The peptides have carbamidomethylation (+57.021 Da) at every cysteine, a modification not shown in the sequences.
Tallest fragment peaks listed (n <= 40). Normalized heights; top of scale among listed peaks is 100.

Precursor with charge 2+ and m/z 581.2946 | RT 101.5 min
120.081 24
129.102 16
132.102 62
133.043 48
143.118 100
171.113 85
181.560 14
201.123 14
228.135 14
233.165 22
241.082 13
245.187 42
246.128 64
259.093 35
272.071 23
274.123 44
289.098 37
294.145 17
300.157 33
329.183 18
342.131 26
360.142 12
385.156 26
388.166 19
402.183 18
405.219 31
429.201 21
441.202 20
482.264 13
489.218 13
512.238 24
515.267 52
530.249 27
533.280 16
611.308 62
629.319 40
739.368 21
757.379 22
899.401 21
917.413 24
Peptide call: GLEETVQCLL
Conf.: high
Lower-ranked matches: none in contention
Formula: C49H84N12O18S
Calculated mass: 1160.5747 Da
Mass error: -0.1 ppm
Share of listed intensity explained: 86%
Residues whose order the peaks leave open: G1-L2
Matched peaks:
132.102 y1
133.043 imm(C(cam))
143.118 a2
171.113 b2
201.123 internal TV
228.135 internal VQ
241.082 internal EE-H2O
245.187 y2
246.128 internal CL-CO
259.093 internal EE
274.123 internal CL
289.098 internal QC
300.157 b3
329.183 internal TVQ
342.131 internal EET-H2O
360.142 internal EET
388.166 internal VQC
402.183 internal QCL
405.219 y3
429.201 b4
489.218 internal TVQC
512.238 b5-H2O
515.267 y4-H2O
530.249 b5
533.280 y4
611.308 b6-H2O
629.319 b6
739.368 b7-H2O
757.379 b7
899.401 b8-H2O
917.413 b8

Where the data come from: Taxon: Homo sapiens. Proteins were proteolysed with chymotrypsin. The peptide ions were fragmented by HCD; the mass spectrometer was Orbitrap Eclipse.